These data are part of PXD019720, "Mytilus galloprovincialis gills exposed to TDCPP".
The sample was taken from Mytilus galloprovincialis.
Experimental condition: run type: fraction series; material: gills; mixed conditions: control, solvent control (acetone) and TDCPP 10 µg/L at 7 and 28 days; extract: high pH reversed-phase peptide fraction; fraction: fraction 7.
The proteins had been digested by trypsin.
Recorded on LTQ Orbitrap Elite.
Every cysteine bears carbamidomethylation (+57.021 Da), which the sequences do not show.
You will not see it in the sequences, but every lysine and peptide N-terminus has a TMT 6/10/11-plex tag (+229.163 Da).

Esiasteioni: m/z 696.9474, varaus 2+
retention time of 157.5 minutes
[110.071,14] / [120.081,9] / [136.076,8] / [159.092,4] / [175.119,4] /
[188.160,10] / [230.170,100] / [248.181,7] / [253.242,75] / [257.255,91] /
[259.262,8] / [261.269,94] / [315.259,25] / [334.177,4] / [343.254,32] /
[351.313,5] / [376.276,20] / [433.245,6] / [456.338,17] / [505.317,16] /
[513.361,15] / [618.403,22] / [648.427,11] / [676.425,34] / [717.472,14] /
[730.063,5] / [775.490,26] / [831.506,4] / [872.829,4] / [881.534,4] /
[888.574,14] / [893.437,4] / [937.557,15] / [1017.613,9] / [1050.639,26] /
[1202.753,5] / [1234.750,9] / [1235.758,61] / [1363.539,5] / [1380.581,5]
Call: ILGYVIEK
Confidence: secure
Mods: only the fixed ones
Chemical formula: C61[13C]8H115N11[15N]2O16
Calculated monoisotopic mass: 1391.8794 Da
Matched intensity: 49%
Cleavages seen: 7 of 7
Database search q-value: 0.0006
Neutral mass: 1391.880 Da
Annotated peaks:
136.076	immonium Y
230.170	intact tag
315.259	a1+
334.177	internal LGY
343.254	b1+
376.276	y1+
433.245	internal LGYV
456.338	b2+
505.317	y2+
513.361	b3+
618.403	y3+
648.427	a4+
676.425	b4+
717.472	y4+
775.490	b5+
888.574	b6+
937.557	y6+
1017.613	b7+
1050.639	y7+